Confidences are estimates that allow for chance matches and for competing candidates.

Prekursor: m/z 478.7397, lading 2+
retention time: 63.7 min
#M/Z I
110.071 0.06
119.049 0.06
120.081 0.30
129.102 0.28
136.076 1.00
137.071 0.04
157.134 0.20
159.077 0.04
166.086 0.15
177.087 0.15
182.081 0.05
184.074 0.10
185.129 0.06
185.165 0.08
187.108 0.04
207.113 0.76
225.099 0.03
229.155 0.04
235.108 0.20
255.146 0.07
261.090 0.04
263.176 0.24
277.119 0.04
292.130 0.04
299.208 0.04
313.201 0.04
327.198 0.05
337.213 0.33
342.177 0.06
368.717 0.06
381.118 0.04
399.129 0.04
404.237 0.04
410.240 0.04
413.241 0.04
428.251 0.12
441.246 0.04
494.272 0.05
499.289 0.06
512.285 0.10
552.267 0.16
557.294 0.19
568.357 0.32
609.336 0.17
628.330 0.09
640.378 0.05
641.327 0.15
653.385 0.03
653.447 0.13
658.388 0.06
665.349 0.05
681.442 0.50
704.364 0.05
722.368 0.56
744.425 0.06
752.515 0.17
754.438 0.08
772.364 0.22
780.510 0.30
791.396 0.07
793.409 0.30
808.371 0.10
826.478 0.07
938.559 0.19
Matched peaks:
* 136.076 = Y immonium
* 207.113 = a(2)
* 722.368 = y(6)
* 120.081 = F immonium
* 793.409 = y(7)
* 235.108 = b(2)
* 552.267 = y(4)
* 166.086 = y(1)
* 428.251 = int(GLKE)
* 791.396 = b(7)
* 704.364 = y(6)-H2O
* 665.349 = y(5)
* 292.130 = b(3)
* 299.208 = int(GLK)
* 277.119 = y(2)-H2O
Peptide: YAGLKEEF, 99%
Molecular formula: C45H65N9O14 | Precursor mass error: -0.3 ppm | Explained intensity: 41% | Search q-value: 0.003 | Organism: Homo sapiens | Neutral mass: 955.465 Da | Order not shown by the fragments: K5-E7
Another precursor seems to contribute: ALMEAVSHV (2+), giving b(2) 185.129, y(2) 255.146, y(3) 342.177, y(4) 441.246, y(5) 512.285, y(6) 641.327, y(7) 772.364

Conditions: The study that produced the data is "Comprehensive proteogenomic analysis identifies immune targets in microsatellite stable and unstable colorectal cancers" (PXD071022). The sample derives from Homo sapiens. Conditions of this sample: material: primary tumor tissue (colon); clinical group: colorectal adenocarcinoma; extract: HLA class I peptides (W6/32 immunoprecipitation). The peptides went into the measurement without being digested by a protease. Run on Orbitrap Ascend.